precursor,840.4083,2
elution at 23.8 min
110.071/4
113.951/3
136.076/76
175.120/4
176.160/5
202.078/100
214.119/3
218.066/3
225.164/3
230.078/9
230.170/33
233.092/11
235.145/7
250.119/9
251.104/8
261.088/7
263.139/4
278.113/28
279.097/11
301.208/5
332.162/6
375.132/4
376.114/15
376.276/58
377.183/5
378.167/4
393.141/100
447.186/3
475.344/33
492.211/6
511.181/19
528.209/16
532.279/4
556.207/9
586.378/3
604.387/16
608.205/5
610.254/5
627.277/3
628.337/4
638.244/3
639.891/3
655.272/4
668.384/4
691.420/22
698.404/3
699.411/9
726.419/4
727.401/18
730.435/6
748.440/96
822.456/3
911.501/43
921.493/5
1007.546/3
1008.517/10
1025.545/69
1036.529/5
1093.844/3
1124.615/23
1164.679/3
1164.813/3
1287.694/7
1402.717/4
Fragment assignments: 376.276 y1, 475.344 y2, 604.387 y3, 691.420 y4, 748.440 y5, 911.501 y6, 1025.545 y7, 1124.615 y8, 1402.717 y10, 278.113 b2, 393.141 b3, 556.207 b4, 655.272 b5, 586.378 y3-H2O, 730.435 y5-H2O, 1008.517 y7-NH3, 261.088 b2-NH3, 375.132 b3-H2O, 376.114 b3-NH3, 638.244 b5-NH3, 250.119 a2, 528.209 a4, 627.277 a5, 214.119 VN internal, 230.078 ND internal, 235.145 YV-CO internal, 251.104 DY-CO internal, 263.139 YV internal, 279.097 DY internal, 377.183 YVN internal, 378.167 DYV internal, 492.211 NDYV internal, 136.076 imm. Y, 230.170 cleaved tag
Suggested sequence: YNDYVNYGSEVK(tmt)
Estimated probability: 0.99
Lower-ranked matches: none
Mods: a TMT 6/10/11-plex tag on K12; Molecular formula: C73[13C]4H111N16[15N]O25; Theoretical neutral mass: 1678.8042 Da; Matched intensity: 74%; Cleavages seen: 10 of 11; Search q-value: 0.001; Protein: Ribosome-binding ATPase YchF (ychF, A0A411DMJ1); Residues: 324-335

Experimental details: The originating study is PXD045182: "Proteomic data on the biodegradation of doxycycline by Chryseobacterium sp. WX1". The sample derives from Chryseobacterium sp. P567. Recorded for this sample: strain: WX1; material: cells; time: 24 h; medium: doxycycline degradation medium. The peptides come from proteins digested with trypsin. How were the spectra acquired? On Orbitrap Exploris 480, using HCD.